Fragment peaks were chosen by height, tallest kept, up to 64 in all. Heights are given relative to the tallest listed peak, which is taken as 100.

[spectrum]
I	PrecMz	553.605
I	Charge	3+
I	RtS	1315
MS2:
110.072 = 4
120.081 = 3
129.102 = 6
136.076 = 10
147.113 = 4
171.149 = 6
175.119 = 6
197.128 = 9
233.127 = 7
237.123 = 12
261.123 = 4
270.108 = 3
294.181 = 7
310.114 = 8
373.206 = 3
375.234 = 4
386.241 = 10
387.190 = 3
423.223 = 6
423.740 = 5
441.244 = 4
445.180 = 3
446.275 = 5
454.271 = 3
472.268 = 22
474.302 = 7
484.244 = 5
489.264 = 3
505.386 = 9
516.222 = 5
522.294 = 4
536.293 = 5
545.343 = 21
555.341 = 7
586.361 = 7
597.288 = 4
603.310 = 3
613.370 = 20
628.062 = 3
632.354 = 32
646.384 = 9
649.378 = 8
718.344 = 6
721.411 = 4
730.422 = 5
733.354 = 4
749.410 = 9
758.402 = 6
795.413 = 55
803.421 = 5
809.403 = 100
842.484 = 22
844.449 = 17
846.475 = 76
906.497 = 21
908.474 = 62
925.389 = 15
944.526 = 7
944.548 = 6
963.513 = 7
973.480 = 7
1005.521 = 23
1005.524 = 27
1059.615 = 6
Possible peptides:
- TYDPGYTNTTAVISR [fairly high, 90%]
Molecular formula: C72H111N19O26 | Theoretical neutral mass: 1657.7948 Da | Matched intensity: 12% | Bond coverage: 5 of 14 | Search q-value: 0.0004 | Protein: Citrate synthase (CHLRE_03g149100v5, A0A2K3DVJ7) | Location: 77-91 | Organism: Chlamydomonas reinhardtii | Observed mass: 1657.793 Da | Residues the ladder does not order: T1-T9, I13-S14
Fragment annotation:
y5: 545.343
y8-NH3: 844.449
a2: 237.123
immonium Y: 136.076
y6: 646.384
y9-H2O: 944.526
y4: 474.302
y1: 175.119
y3: 375.234

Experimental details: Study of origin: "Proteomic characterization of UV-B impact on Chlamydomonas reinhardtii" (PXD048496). Organism(s): Chlamydomonas reinhardtii. Recorded for this sample: material: cells, membrane-enriched pellet; treatment: control (UV-B blocked); time: 16 h; medium: High Salt Medium. Digestion: trypsin. Instrument = Q Exactive HF.